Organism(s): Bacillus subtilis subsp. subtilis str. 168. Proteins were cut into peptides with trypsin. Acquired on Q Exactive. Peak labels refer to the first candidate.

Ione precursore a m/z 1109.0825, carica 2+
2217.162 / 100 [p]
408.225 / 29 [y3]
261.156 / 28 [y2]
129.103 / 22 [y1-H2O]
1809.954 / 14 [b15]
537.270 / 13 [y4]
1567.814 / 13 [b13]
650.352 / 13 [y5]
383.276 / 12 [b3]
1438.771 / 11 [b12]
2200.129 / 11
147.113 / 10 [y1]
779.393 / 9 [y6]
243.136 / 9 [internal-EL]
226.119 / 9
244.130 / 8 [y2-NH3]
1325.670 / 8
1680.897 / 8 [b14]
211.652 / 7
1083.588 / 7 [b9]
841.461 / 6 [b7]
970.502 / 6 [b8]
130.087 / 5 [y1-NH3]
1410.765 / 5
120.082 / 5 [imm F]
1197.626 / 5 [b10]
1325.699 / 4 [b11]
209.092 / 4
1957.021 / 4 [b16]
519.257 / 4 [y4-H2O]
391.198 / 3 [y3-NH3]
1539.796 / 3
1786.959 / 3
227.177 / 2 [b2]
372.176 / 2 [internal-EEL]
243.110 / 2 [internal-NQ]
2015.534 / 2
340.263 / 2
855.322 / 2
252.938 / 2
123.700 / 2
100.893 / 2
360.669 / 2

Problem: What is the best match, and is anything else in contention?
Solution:
1. ILRPTMEELNQIELEFNK (confidence 0.99)